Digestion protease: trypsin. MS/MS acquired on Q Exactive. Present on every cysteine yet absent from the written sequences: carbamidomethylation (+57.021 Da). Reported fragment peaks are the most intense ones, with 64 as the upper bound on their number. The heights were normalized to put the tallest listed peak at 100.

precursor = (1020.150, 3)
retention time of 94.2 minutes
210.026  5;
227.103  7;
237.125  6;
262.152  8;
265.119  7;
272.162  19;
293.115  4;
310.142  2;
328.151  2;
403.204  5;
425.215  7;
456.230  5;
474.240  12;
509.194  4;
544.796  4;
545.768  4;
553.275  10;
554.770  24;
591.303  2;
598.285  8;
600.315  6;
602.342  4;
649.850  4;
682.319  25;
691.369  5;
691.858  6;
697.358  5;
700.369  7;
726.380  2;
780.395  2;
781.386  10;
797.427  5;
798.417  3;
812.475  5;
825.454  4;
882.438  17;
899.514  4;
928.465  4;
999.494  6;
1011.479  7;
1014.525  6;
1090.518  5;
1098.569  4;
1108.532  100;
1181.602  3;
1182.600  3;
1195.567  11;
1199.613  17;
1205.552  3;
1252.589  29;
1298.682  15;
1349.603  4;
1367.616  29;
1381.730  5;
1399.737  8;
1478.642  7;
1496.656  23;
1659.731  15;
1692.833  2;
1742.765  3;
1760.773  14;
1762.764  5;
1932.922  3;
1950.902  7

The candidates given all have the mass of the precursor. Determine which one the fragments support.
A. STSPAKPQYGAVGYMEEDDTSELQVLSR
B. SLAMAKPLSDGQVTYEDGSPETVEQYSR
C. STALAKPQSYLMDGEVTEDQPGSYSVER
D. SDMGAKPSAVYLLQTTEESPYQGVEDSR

B. Count the b and y ions that match: 3 for A, 30 for B, 1 for C and 2 for D.

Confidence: 0.99
Identified fragments:
| m/z | ion |
|---|---|
| 1108.53 | y9 |
| 1367.62 | y12 |
| 1252.59 | y11 |
| 682.32 | y5 |
| 554.77 | y9²⁺ |
| 1496.66 | y13 |
| 272.16 | b3 |
| 1199.61 | b12 |
| 882.44 | y7 |
| 1298.68 | b13 |
| 1659.73 | y14 |
| 1760.77 | y15 |
| 474.24 | b5 |
| 1195.57 | y10 |
| 781.39 | y6 |
| 553.28 | y4 |
| 262.15 | y2 |
| 1399.74 | b14 |
| 598.29 | y10²⁺ |
| 425.22 | y3 |
| 265.12 | int(TY) |
| 1478.64 | y13-H2O |
| 227.10 | int(PE) |
| 1011.48 | y8 |
| 1950.90 | b19 |
| 700.37 | b14²⁺ |
| 691.86 | b14-NH3²⁺ |
| 600.32 | b12²⁺ |
| 1014.53 | b10 |
| 237.13 | int(TY-CO) |
| 1381.73 | b14-H2O |
| 456.23 | b5-H2O |
| 812.48 | b8 |
| 403.20 | b4 |
| 1090.52 | y9-H2O |
| 691.37 | b14-H2O²⁺ |
| 545.77 | y9-H2O²⁺ |
| 1349.60 | y12-H2O |
| 293.12 | int(YE) |
| 649.85 | b13²⁺ |
| 602.34 | b6 |
| 509.19 | int(TYED) |
| 899.51 | b9 |
| 1182.60 | b12-NH3 |
| 1742.77 | y15-H2O |
| 1181.60 | b12-H2O |
| 1932.92 | b19-H2O |
| 328.15 | int(PET) |
| 310.14 | int(PET-H2O) |
| 591.30 | b12-H2O²⁺ |